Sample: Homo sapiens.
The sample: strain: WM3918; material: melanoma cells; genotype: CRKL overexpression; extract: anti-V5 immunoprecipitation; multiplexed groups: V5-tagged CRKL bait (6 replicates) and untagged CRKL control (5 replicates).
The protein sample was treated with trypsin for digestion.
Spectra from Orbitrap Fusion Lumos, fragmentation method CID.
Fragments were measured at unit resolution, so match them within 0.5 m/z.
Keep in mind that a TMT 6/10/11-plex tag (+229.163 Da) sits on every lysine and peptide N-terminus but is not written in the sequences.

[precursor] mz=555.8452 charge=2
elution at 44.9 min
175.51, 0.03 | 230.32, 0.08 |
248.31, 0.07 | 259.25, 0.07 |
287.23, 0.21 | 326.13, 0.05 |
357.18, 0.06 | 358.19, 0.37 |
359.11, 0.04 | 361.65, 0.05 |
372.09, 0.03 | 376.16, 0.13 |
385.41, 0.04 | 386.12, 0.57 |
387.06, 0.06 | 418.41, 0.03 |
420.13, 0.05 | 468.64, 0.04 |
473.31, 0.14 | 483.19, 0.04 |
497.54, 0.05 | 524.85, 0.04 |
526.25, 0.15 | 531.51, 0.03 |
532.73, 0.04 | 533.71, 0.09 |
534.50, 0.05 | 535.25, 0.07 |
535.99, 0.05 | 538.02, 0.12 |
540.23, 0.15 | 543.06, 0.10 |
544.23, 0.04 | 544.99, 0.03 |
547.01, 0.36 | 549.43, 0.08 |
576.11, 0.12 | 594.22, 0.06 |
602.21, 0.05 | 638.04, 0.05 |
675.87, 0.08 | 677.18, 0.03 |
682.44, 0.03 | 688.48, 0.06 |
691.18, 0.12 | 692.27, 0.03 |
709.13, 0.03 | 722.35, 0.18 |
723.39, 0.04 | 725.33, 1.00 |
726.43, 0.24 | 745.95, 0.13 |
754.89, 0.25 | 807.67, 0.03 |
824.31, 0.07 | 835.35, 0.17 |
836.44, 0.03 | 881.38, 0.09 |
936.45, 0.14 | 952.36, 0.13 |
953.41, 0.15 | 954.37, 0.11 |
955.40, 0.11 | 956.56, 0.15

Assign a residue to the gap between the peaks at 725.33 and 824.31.
Spacing 98.98 -> valine (V), residue mass 99.07.

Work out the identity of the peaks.
725.33 is y7; 824.31 is y8; 287.23 is b1; 386.12 is b2; 483.19 is b3; 722.35 is b6; 835.35 is b7; 936.45 is b8; 372.09 is y3-NH3; 540.23 is y5-NH3; 358.19 is a2; 526.25 is a4; 547.01 is p-H2O++; 387.06 is b2 isotope; 723.39 is b6 isotope; 726.43 is y7 isotope; 836.44 is b7 isotope

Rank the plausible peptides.
1. GVPAPAITR (98%)

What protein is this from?
KH domain-containing, RNA-binding, signal transduction-associated protein 3 (KHDRBS3, O75525), residues 196 to 204.

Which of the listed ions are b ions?
b1, b2, b3, b6, b7 and b8.